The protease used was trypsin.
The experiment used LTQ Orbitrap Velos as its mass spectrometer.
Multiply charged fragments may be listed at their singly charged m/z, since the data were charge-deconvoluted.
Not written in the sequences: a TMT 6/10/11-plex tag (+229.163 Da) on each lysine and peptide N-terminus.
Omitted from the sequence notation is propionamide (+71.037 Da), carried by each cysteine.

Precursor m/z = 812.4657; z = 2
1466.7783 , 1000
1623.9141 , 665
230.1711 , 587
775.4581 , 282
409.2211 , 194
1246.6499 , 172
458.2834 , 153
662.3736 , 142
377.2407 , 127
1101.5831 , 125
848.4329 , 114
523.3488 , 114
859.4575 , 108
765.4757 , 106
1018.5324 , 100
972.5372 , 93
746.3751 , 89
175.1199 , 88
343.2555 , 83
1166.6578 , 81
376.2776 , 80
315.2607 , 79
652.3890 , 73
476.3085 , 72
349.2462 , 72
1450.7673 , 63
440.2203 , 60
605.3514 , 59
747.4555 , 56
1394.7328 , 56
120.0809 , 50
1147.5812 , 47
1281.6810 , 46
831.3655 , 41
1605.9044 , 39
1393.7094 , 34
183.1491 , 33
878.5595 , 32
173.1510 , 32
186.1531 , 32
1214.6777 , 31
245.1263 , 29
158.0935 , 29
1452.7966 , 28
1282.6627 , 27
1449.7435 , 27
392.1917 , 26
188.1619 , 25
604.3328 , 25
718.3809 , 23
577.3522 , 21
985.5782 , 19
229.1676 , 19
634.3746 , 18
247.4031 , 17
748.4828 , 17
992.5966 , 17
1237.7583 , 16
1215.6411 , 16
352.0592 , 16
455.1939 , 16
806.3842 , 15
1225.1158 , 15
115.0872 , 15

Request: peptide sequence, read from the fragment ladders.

The precursor's neutral mass is 1622.917 Da, given m/z 812.4657 and charge 2+.

The y ladder begins at 19.018 (water plus a proton) and is read from the C-terminus:
y1 376.2776: +357.2598 = K(+229.16)
y2 523.3488: +147.0712 = F
y3 652.3890: +129.0402 = E
y4 765.4757: +113.0867 = L/I
y5 878.5595: +113.0838 = L/I
y6 992.5966: +114.0371 = N
y7 1166.6578: +174.0612 = C(+71.04)
y8 1281.6810: +115.0232 = D
From: last y ion; to: whole peptide (MH+); difference: 342.24 = L/I with the terminal +229.16

Beginning at a proton (1.007), read the b ions from the N-terminus:
b1 343.2555: +342.2482 = L/I with the terminal +229.16
b2 458.2834: +115.0279 = D
b4 746.3751: +288.0917 = perhaps C(+71.04) + N (order unknown)
b5 859.4575: +113.0824 = L/I
b6 972.5372: +113.0797 = L/I
b7 1101.5831: +129.0459 = E
From the final b ion to the whole peptide (MH+ minus water): 504.33 = perhaps F + K(+229.16) (order unknown)

Assigned peptide IDCNLLEFK, theoretical mass 1622.911 Da. The ladders do not distinguish L from I.

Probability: 0.99
Fragment annotation: {"y1 +K": 376.2776, "y2 +F": 523.3488, "y3 +E": 652.3890, "y4 +L": 765.4757, "y5 +L": 878.5595, "y6 +N": 992.5966, "y7 +C": 1166.6578, "y8 +D": 1281.6810, "b1 +I": 343.2555, "b2 +D": 458.2834, "b4 +CN": 746.3751, "b5 +L": 859.4575, "b6 +L": 972.5372, "b7 +E": 1101.5831, "y3-H2O": 634.3746, "a1": 315.2607, "a3": 604.3328, "a4": 718.3809, "immonium F": 120.0809, "cleaved tag": 230.1711}